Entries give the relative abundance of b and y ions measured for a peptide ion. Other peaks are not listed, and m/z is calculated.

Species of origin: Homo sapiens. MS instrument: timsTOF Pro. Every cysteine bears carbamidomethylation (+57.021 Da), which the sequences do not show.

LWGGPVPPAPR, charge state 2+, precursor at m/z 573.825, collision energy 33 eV
272.172 / 100% (y2); 610.335 / 63% (b6); 636.383 / 54% (y6); 707.388 / 24% (b7);
733.436 / 41% (y7); 847.478 / 40% (y9)

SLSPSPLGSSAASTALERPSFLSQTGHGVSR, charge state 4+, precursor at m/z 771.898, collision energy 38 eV
288.155 / 78% (b3); 472.240 / 8% (b5); 521.275 / 76% (y10^2); 555.300 / 50% (y5);
682.377 / 91% (b7); 686.852 / 100% (y13^2); 713.369 / 47% (y7); 739.398 / 92% (b8);
764.903 / 44% (y14^2); 841.427 / 22% (y8); 885.966 / 94% (y16^2); 972.008 / 66% (y18^2);
1015.524 / 67% (y19^2); 1041.544 / 51% (y10); 1051.043 / 82% (y20^2); 1086.561 / 61% (y21^2);
1130.078 / 42% (y22^2); 1202.104 / 21% (y24^2); 1258.646 / 51% (y25^2)

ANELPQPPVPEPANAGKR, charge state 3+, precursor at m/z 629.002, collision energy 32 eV
315.130 / 76% (b3); 357.206 / 90% (y7^2); 428.214 / 46% (b4); 470.254 / 89% (y9^2);
568.315 / 100% (y11^2); 616.353 / 34% (y6); 616.841 / 67% (y12^2); 653.325 / 60% (b6);
713.405 / 74% (y7); 750.378 / 61% (b7); 939.501 / 59% (y9)

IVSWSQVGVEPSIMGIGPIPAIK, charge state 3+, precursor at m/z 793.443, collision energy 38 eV
260.197 / 20% (y2); 319.715 / 35% (y6^2); 331.234 / 20% (y3); 428.287 / 49% (y4);
486.271 / 12% (b4); 573.303 / 26% (b5); 638.424 / 22% (y6); 647.384 / 29% (y13^2);
695.445 / 100% (y7); 701.362 / 19% (b6); 800.430 / 49% (b7); 808.529 / 37% (y8);
857.452 / 18% (b8); 865.551 / 50% (y9); 956.520 / 16% (b9); 996.591 / 58% (y10);
1085.563 / 28% (b10); 1109.675 / 31% (y11); 1196.707 / 13% (y12); 1269.647 / 15% (b12);
1293.760 / 10% (y13); 1382.731 / 23% (b13); 1422.802 / 4% (y14)

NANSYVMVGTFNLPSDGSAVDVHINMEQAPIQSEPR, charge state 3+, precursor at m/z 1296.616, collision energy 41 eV
550.226 / 68% (b5); 649.294 / 41% (b6); 729.389 / 100% (y6); 879.403 / 55% (b8);
932.455 / 46% (y16^2); 1025.537 / 59% (y9); 1037.472 / 62% (b10); 1184.541 / 13% (b11);
1245.092 / 69% (b24^2); 1636.771 / 10% (b31^2)

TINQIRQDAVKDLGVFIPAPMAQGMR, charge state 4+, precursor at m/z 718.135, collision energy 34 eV
395.689 / 58% (y7^2); 457.241 / 71% (b4); 479.733 / 58% (y9^2); 491.239 / 47% (y4);
536.276 / 37% (y10^2); 562.277 / 40% (y5); 570.312 / 38% (b10^2); 570.325 / 51% (b5);
609.810 / 70% (y11^2); 693.317 / 32% (y6); 726.426 / 41% (b6); 776.926 / 56% (b14^2);
790.370 / 100% (y7); 826.460 / 41% (b15^2); 861.407 / 32% (y8); 899.994 / 58% (b16^2);
956.536 / 72% (b17^2); 958.460 / 83% (y9); 969.511 / 51% (b8); 1040.548 / 39% (b9);
1040.581 / 37% (b19^2); 1139.617 / 34% (b10); 1651.913 / 28% (b15)

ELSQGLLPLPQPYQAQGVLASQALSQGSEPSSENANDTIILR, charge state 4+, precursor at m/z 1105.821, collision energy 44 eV
401.287 / 49% (y3); 515.246 / 33% (b5); 515.288 / 27% (y9^2); 615.419 / 52% (y5);
628.330 / 72% (b6); 715.368 / 100% (y13^2); 730.446 / 60% (y6); 741.414 / 44% (b7);
823.405 / 58% (y15^2); 838.467 / 31% (b8); 915.526 / 70% (y8); 915.945 / 65% (y17^2);
951.551 / 31% (b9); 1029.569 / 14% (y9); 1048.604 / 35% (b10); 1051.522 / 37% (y20^2);
1176.662 / 32% (b11)

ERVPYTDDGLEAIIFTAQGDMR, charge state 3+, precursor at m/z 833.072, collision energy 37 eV
286.151 / 41% (b2); 463.213 / 33% (y8^2); 478.208 / 25% (y4); 517.233 / 42% (b9^2);
573.775 / 38% (b10^2); 606.266 / 43% (y5); 638.296 / 53% (b11^2); 645.336 / 22% (b5);
673.815 / 92% (b12^2); 676.337 / 11% (y12^2); 677.304 / 100% (y6); 730.357 / 68% (b13^2);
746.383 / 42% (b6); 778.351 / 46% (y7); 786.899 / 17% (b14^2); 860.433 / 39% (b15^2);
861.410 / 51% (b7); 910.957 / 37% (b16^2); 925.420 / 43% (y8); 976.437 / 61% (b8);
1033.458 / 36% (b9); 1038.504 / 35% (y9); 1146.543 / 25% (b10); 1151.588 / 47% (y10);
1222.625 / 21% (y11); 1275.585 / 10% (b11); 1346.622 / 27% (b12); 1459.706 / 30% (b13)

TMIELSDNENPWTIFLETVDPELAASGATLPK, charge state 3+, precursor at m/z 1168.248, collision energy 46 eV
357.250 / 100% (y3); 675.338 / 98% (b6); 815.462 / 10% (y9); 1057.589 / 21% (y11);
1368.737 / 63% (y14)

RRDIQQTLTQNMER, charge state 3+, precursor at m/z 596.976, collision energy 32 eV
449.746 / 100% (b7^2); 549.245 / 54% (y4); 669.379 / 40% (b5); 677.304 / 55% (y5);
778.351 / 84% (y6); 797.438 / 8% (b6); 816.910 / 75% (y13^2); 891.435 / 54% (y7);
992.483 / 31% (y8); 1120.542 / 54% (y9)

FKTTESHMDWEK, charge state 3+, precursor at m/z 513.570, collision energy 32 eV
462.235 / 100% (y3); 577.262 / 71% (y4); 694.341 / 38% (b6); 708.302 / 78% (y5);
845.361 / 85% (y6)

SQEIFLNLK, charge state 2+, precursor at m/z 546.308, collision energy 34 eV
345.140 / 100% (b3); 374.240 / 45% (y3); 458.225 / 40% (b4); 487.324 / 52% (y4);
634.392 / 74% (y5); 747.476 / 71% (y6); 832.420 / 39% (b7); 876.519 / 14% (y7)